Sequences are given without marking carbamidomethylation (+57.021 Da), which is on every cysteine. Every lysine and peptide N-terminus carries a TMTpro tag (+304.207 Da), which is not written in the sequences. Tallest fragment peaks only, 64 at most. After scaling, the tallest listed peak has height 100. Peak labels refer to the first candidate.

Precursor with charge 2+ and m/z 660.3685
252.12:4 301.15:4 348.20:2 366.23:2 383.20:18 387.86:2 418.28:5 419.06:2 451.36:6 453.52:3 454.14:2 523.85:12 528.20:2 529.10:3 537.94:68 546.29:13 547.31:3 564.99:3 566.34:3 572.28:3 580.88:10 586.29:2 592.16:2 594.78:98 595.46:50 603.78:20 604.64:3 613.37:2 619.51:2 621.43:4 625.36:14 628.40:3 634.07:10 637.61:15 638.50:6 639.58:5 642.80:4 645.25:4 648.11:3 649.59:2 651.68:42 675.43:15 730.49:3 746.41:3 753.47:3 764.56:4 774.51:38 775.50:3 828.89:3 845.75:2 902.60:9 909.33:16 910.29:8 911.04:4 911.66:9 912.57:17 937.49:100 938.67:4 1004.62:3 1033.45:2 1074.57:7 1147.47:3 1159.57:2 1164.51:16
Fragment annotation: y3 +HNL = 383.20, y8 = 902.60, b1 +I = 418.28, b4 +GAE = 675.43, b6 +VY = 937.49, b7 +H = 1074.57, b7^2 = 537.94, b8^2 +N = 594.78, y3-NH3 = 366.23, y4-H2O = 528.20, y5-NH3 = 628.40, y4 or b3 = 546.29, b5 or y6 = 774.51, p-H2O^2 = 651.68, b6 13C = 938.67
Ranked matches:
- IGAEVYHNL (prob. 99%)
Mods: only the fixed ones
Theoretical neutral mass: 1318.7206 Da
Backbone bonds with an ion: 5 of 8
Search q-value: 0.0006

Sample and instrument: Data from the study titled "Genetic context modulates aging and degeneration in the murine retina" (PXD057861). The sample derives from Mus musculus. Conditions of this sample: material: retina; mixed conditions: nine mouse strains at 4, 12 and 18 months, both sexes, plus pooled carrier channel. Digestion protease: trypsin. Mass spectrometer Orbitrap Eclipse, fragmentation CID. Fragment masses are of low resolution, good to about 0.5 m/z.